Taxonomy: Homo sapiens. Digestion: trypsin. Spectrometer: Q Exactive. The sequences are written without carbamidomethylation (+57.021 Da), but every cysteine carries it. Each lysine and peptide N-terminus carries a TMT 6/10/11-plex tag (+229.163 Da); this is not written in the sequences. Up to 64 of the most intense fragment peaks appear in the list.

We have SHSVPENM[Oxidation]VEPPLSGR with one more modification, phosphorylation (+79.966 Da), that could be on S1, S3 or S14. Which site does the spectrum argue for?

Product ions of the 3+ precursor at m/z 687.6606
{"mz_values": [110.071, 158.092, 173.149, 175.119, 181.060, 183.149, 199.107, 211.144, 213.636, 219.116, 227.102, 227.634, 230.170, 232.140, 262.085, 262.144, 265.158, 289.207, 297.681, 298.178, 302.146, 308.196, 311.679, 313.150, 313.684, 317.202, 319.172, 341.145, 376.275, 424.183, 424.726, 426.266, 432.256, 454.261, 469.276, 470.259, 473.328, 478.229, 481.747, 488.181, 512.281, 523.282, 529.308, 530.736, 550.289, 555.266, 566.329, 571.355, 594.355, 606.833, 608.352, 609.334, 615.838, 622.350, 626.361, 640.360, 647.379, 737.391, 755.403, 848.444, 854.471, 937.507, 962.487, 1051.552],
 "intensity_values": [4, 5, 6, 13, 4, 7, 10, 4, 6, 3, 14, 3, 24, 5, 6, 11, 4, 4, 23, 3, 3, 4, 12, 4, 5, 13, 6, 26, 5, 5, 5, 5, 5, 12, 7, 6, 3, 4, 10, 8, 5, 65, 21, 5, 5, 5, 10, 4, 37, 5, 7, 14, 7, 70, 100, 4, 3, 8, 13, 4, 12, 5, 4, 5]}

S3 fits b2(2+) at 227.634, b1 at 317.202 and b2 at 454.261; the alternative, S1, fails to. When tested against y5 at 529.308, y6 at 626.361 and y7 at 755.403, the placement at S3 holds and the placement at S14 does not. The modification is placed on S3, which gives SHS[Phospho]VPENM[Oxidation]VEPPLSGR.

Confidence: confident, 99%
Peak annotations: 110.071 (immonium H) | 158.092 (y1-NH3) | 175.119 (y1) | 183.149 (PL-CO internal) | 199.107 (PE-CO internal) | 211.144 (PL internal) | 227.102 (PE internal) | 227.634 (b2(2+)) | 230.170 (cleaved tag) | 232.140 (y2) | 262.085 (NM[Oxidation] internal) | 262.144 (b3-H3PO4(2+)) | 265.158 (y5(2+)) | 289.207 (a1) | 298.178 (PLS internal) | 302.146 (y3-NH3) | 308.196 (PPL internal) | 311.679 (b4-H3PO4(2+)) | 313.684 (y6(2+)) | 317.202 (b1) | 319.172 (y3) | 341.145 (PEN internal) | 424.726 (b6-H3PO4(2+)) | 426.266 (a2) | 432.256 (y4) | 454.261 (b2) | 481.747 (b7-H3PO4(2+)) | 488.181 (PENM[Oxidation] internal) | 512.281 (y5-NH3) | 523.282 (b3-H3PO4) | 529.308 (y5) | 530.736 (b7(2+)) | 555.266 (b8-H3PO4(2+)) | 608.352 (y6-H2O) | 609.334 (y6-NH3) | 622.350 (b4-H3PO4) | 626.361 (y6) | 737.391 (y7-H2O) | 755.403 (y7) | 848.444 (b6-H3PO4) | 854.471 (y8) | 937.507 (y9-CH4SO) | 962.487 (b7-H3PO4) | 1051.552 (y10-CH4SO)